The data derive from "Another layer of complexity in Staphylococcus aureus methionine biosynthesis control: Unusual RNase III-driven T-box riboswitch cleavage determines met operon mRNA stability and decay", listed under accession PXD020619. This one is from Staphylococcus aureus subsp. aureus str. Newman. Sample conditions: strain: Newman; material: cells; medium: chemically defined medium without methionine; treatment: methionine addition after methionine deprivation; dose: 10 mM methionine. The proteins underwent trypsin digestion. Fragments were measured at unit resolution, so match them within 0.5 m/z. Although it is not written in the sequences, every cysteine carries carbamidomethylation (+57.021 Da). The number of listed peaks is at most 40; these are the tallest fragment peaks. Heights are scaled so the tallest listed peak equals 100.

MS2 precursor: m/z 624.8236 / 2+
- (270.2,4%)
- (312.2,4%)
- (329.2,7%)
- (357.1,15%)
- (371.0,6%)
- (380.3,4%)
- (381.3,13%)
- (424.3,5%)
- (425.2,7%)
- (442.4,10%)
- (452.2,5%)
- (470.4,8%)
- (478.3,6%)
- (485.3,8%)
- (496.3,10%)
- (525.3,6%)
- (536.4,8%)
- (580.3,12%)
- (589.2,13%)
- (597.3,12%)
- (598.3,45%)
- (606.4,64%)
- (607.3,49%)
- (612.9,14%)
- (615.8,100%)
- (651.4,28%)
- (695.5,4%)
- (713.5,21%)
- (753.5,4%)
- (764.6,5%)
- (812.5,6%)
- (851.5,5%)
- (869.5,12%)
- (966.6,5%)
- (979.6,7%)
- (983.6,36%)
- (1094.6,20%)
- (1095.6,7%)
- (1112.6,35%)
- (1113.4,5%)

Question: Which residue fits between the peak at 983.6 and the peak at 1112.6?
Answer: Taking the difference yields 129.0, in agreement with glutamate (E), residue mass 129.0.

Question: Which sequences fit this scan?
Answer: {"K(+8)ENGVDLSQDK(+8)": "99%"}

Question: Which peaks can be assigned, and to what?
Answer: 615.8 -> precursor-H2O++; 598.3 -> y5; 983.6 -> y9; 1112.6 -> y10; 651.4 -> b6; 713.5 -> y6; 1094.6 -> b10; 357.1 -> y6++; 381.3 -> y3-NH3; 869.5 -> y8; 580.3 -> y5-H2O; 485.3 -> y4; 536.4 -> b5; 979.6 -> b9; 812.5 -> y7; 966.6 -> y9-NH3; 1113.4 -> y10 iso1; 764.6 -> b7; 270.2 -> y2; 695.5 -> y6-H2O